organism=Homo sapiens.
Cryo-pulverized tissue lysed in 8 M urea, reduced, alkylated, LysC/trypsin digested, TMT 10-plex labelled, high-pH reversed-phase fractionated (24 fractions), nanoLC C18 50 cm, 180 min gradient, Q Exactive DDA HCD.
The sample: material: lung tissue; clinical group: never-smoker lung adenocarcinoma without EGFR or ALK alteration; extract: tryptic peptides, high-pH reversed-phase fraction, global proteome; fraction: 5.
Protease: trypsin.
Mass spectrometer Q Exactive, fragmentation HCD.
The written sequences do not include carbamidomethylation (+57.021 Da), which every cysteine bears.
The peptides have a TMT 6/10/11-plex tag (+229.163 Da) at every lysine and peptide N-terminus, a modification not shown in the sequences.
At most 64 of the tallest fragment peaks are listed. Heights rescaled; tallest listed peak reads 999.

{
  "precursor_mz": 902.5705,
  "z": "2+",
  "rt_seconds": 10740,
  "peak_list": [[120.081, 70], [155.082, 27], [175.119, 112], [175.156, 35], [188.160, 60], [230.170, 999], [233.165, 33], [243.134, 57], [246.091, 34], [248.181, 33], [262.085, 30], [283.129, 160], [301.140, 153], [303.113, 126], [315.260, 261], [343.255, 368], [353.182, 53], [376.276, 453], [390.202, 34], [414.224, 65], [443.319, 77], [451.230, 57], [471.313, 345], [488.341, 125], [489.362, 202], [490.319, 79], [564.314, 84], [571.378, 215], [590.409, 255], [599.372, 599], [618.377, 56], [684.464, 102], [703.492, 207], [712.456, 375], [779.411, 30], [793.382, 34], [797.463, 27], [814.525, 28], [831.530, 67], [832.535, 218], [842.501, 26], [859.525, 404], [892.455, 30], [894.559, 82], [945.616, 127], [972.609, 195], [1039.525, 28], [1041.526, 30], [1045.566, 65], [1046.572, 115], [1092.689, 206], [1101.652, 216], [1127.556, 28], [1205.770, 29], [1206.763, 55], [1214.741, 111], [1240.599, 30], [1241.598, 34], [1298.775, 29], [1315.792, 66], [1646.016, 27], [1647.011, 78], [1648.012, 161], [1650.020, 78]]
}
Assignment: LQQLFIELTLK [60%] or LQQIFIELTLK [40%]
Leucine and isoleucine cannot be told apart here.
Observed mass: 1803.126 Da
What each peak is under the best match:
230.170 whole tag
599.372 b3
376.276 y1
859.525 b5
712.456 b4
343.255 b1
471.313 b2
315.260 a1
590.409 y3
832.535 y5
1101.652 b7
571.378 a3
703.492 y4
1092.689 y7
489.362 y2
972.609 b6
945.616 y6
1214.741 b8
684.464 a4
443.319 a2
120.081 imm F
831.530 a5
1315.792 b9
243.134 IE internal
390.202 FIE internal
1205.770 y8
814.525 y5-H2O
842.501 b5-NH3